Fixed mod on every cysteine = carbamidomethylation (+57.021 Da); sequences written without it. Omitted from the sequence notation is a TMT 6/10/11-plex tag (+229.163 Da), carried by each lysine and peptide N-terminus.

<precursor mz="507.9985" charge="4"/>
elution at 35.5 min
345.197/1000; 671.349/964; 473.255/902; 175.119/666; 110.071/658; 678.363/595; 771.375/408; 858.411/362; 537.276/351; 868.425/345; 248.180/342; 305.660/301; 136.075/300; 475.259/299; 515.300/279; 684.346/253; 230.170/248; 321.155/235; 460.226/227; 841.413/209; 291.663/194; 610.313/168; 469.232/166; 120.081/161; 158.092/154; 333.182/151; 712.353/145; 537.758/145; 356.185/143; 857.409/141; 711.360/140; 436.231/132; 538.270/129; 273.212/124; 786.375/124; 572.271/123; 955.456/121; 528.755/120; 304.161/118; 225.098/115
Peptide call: GADHTPEHSPSFTNFR
Reliability: almost certain, 99%
Mods: only the fixed ones | Precursor error: -0.2 ppm | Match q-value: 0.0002 | Protein match: Bromodomain adjacent to zinc finger domain protein 1A (Baz1a, O88379) | Order not fixed by the main ion series: G1-D3, P6-E7, N14-F15
Fragment assignments: b3 473.255, y1 175.119, Imm-H 110.071, y6 771.375, y4 537.276, y7 868.425, b4++ 305.660, y5 684.346, tag ion 230.170, b7-H2O++ 460.226, b4 610.313, b7++ 469.232, Imm-F 120.081, y1-NH3 158.092, b8++ 537.758, b5++ 356.185, b5 711.360, y3 436.231, b9-H2O++ 572.271, y8 955.456, b8-H2O++ 528.755, int(HS) 225.098

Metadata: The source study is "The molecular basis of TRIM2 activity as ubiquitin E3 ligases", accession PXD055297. The study covers Homo sapiens and Mus musculus. Sample details: method: TMT isobaric labelling, high pH reversed-phase fractionation, nanoLC-MS/MS DDA; fraction: fraction 7. Digestion: trypsin. The peptide ions were fragmented by HCD.